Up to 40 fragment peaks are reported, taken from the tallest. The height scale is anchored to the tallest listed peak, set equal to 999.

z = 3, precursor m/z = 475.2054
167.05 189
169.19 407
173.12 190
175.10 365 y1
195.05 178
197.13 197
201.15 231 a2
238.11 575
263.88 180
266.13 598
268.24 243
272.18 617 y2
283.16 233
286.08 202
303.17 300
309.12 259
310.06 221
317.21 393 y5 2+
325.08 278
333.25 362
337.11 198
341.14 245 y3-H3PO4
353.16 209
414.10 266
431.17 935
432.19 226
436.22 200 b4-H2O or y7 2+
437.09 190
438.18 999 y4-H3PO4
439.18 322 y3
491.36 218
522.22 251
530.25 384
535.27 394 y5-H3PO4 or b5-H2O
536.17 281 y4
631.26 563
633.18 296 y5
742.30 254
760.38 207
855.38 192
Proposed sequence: LDQPVS[Phospho]APPS[Phospho]PR
Assignment confidence: 99%
Other candidates: none close
Chemical formula: C55H92N16O24P2 | Mass error: -0.1 ppm | Explained intensity: 33% | Backbone bonds with an ion: 5 of 11 | Protein: Coiled-coil domain-containing protein 6 (Ccdc6, D3YZP9) | Residues: 228-239 | Taxon: Mus musculus | Observed mass: 1422.594 Da | Order not fixed by the main ion series: L1-A7

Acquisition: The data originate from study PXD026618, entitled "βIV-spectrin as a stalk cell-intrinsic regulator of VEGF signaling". The sample derives from Mus musculus. These spectra were measured on Orbitrap Fusion Lumos. Fragment masses are of low resolution, good to about 0.5 m/z.